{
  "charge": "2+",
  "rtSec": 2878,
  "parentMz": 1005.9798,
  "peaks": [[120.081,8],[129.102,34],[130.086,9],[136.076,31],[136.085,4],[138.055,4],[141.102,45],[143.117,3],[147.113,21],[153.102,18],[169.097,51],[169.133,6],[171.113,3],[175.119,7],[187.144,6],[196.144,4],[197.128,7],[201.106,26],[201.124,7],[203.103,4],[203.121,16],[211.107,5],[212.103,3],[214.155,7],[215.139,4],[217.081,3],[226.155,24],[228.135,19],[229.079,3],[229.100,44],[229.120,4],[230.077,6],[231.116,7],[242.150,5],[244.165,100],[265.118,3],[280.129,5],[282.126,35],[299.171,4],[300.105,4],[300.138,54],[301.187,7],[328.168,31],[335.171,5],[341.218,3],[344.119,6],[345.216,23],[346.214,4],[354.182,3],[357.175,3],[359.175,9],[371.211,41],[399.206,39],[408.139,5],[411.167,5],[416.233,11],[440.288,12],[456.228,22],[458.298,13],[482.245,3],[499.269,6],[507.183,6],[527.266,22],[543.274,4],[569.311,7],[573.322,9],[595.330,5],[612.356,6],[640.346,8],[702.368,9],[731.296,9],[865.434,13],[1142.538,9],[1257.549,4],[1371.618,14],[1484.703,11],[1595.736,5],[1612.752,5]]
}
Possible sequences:
1) APMVQINDNYYEDLTPK (99%)
PTMs: none; Matched intensity: 85%; Bonds covered: 13 of 16; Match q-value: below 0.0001; Protein's organism: Mus musculus; Observed mass: 2009.945 Da; Peptide ends: one end was not made by the enzyme
Peak labels: y1 at 147.113, y2 at 244.165, y3 at 345.216, y4 at 458.298, y5 at 573.322, y6 at 702.368, y7 at 865.434, y9 at 1142.538, y11 at 1371.618, y12 at 1484.703, y13 at 1612.752, b2 at 169.097, b3 at 300.138, b4 at 399.206, b5 at 527.266, b6 at 640.346, y1-H2O at 129.102, y1-NH3 at 130.086, y2-H2O at 226.155, y4-H2O at 440.288, y13-NH3 at 1595.736, b3-H2O at 282.126, a2 at 141.102, a4 at 371.211, a5 at 499.269, a6 at 612.356, LT-CO internal at 187.144, LT-H2O internal at 197.128, PM-CO internal at 201.106, DL-CO internal at 201.124, MV-CO internal at 203.121, QI-CO internal at 214.155, LT internal at 215.139, VQ internal at 228.135, PM internal at 229.100, DL internal at 229.120, ND internal at 230.077, MV internal at 231.116, QI internal at 242.150, PMV internal at 328.168, VQI internal at 341.218, NDN internal at 344.119, MVQ internal at 359.175, YED internal at 408.139, PMVQ internal at 456.228, NDNY internal at 507.183, PMVQI internal at 569.311, Y immonium at 136.076

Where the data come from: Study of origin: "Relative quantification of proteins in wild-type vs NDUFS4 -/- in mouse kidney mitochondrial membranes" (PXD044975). Material from Mus musculus was analysed. Experimental condition: material: kidney mitochondrial membranes; genotype: wild type; health: healthy; time: age 4-5 weeks. The digestion used trypsin. Instrument = Q Exactive HF; fragmentation = HCD.